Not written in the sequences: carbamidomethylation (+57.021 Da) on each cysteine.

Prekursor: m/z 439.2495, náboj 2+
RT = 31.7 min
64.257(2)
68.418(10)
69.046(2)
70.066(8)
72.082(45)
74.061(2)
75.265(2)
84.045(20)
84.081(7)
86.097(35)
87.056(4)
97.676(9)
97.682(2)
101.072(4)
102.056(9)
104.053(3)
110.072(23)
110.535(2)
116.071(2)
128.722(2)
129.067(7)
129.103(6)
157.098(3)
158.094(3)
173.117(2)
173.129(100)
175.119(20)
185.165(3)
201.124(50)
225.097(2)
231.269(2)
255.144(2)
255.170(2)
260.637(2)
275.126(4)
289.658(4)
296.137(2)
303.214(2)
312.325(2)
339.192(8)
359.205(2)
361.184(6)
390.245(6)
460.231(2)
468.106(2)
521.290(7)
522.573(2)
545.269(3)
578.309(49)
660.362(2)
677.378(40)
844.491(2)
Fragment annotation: 175.12 y1; 303.21 y2; 390.25 y3; 521.29 y4; 578.31 y5; 289.66 y5^2; 677.38 y6; 339.19 y6^2; 201.12 b2; 158.09 y1-17; 173.13 a2; 129.10 int. VG-28; 157.10 int. VG; 72.08 imm. V; 84.08 imm. K-17; 86.10 imm. L/I; 104.05 imm. M
Putative peptide: SLVGMSKR
Confidence: almost certain, 99%
PTMs: none
Molecular formula: C36H68N12O11S
Theoretical neutral mass: 876.4851 Da
Explained intensity: 71%
Bonds covered: 6 of 7
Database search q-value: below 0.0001

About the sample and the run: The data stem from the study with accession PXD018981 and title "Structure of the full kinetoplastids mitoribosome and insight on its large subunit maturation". The study covers Leishmania tarentolae and Trypanosoma cruzi cruzi. The proteins had been digested by trypsin. Spectra were recorded on Q Exactive using HCD fragmentation.